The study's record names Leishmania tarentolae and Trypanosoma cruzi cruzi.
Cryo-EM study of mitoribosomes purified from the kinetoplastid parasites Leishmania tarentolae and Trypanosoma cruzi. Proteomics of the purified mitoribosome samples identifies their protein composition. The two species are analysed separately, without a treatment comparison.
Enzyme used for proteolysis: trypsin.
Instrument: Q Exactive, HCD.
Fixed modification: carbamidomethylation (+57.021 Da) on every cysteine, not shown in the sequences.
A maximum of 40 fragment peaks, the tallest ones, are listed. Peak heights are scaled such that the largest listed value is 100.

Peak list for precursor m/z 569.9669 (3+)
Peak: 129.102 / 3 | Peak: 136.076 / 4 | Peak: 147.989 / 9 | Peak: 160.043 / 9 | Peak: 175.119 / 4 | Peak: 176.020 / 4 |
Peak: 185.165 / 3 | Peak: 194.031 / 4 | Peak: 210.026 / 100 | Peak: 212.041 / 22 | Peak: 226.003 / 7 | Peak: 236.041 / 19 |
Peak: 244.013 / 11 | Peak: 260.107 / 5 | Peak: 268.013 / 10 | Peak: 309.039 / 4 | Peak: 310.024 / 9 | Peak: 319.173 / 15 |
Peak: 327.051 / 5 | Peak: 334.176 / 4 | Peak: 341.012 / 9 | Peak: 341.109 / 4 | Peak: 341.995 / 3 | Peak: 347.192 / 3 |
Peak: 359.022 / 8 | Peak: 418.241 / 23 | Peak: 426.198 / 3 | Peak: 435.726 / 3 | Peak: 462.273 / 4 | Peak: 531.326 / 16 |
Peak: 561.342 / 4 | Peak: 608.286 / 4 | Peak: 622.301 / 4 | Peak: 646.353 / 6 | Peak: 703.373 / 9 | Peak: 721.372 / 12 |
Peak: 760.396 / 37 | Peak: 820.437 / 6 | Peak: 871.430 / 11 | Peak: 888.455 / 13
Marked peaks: Y immonium 136.076 | y1 175.119 | b2 260.107 | y3 319.173 | internal-GYL 334.176 | y4 418.241 | y9-H2O^2 435.726 | internal-KGYL 462.273 | y5 531.326 | b5 608.286 | y6 646.353 | y7 703.373 | b6 721.372 | y8 760.396 | b7 820.437 | y9-NH3 871.430 | y9 888.455
Assignment: VCKGYLVQGGDIVSGR
Est. probability: 99%
Modifications: only the fixed ones
Precursor mass error: +0.9 ppm
Bonds covered: 11 of 15
Protein's organism: Leishmania tarentolae
Precursor neutral mass: 1706.879 Da
Order not fixed by the main ion series: V1-C2, K3-Y5, S14-G15